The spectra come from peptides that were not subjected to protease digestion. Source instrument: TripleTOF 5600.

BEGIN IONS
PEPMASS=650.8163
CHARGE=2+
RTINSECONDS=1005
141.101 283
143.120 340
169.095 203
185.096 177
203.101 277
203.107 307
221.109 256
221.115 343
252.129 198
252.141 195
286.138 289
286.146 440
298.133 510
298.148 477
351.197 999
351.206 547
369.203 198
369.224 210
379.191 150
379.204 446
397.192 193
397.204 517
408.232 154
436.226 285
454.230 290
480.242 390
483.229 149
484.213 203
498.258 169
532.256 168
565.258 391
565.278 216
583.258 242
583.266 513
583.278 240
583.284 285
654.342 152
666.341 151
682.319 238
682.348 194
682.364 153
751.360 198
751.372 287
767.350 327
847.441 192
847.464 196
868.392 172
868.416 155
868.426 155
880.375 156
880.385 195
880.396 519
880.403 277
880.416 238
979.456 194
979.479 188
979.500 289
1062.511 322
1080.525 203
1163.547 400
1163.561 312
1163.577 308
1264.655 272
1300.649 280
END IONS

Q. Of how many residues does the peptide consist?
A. A total of 13 residues.

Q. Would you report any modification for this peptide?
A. No modifications to list.

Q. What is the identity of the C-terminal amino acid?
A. Threonine, written T.

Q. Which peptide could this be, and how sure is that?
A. {"EPAVGEPAEVTTT": "confident, 99%"}

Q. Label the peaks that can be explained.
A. 221.115 -> y2; 298.133 -> b3; 397.204 -> b4; 454.230 -> b5; 583.278 -> b6; 751.360 -> b8; 880.403 -> b9; 979.479 -> b10; 1080.525 -> b11; 203.101 -> y2-H2O; 532.256 -> y5-H2O; 379.204 -> b4-H2O; 436.226 -> b5-H2O; 565.258 -> b6-H2O; 1062.511 -> b11-H2O; 1163.561 -> b12-H2O; 286.138 -> internal VGE; 498.258 -> internal PAEVT